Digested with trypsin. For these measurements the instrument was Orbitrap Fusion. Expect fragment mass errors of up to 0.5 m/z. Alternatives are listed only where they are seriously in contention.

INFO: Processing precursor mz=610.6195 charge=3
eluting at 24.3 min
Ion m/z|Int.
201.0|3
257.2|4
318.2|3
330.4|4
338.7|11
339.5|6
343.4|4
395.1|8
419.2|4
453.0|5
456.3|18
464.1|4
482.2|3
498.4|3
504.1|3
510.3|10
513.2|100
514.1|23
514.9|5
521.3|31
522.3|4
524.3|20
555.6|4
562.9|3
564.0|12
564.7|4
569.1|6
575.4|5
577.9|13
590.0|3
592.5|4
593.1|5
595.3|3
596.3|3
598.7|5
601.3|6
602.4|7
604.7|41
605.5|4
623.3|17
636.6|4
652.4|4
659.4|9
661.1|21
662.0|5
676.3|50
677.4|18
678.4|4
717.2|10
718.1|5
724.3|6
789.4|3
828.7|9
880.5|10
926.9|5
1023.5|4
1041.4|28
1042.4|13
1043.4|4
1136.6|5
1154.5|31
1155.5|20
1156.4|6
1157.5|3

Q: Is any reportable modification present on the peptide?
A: No, none.

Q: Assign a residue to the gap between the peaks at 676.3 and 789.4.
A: The spacing of 113.1 matches leucine or isoleucine (L/I), whose residue mass is 113.1.

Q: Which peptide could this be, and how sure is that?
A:
#1 SGDHIITSDDLYGGSHR (confidence 99%)

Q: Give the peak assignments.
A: y4 456.3 | y5 513.2 | y5(2+) 257.2 | y6 676.3 | y6(2+) 338.7 | y7 789.4 | y12(2+) 661.1 | y13(2+) 717.2 | y14(3+) 524.3 | b6 623.3 | b7 724.3 | b10 1041.4 | b10(2+) 521.3 | b11 1154.5 | b11(2+) 577.9 | b16(2+) 828.7 | y9(2+) or b5 510.3 | b12(2+) or y6-17 659.4 | y5 iso1 514.1 | y6 iso1 677.4 | b10 iso1 1042.4 | b11 iso1 1155.5

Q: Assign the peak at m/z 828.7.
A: m/z 828.7 represents b16(2+), namely the first 16 residues (SGDHIITSDDLYGGSH), charge 2+.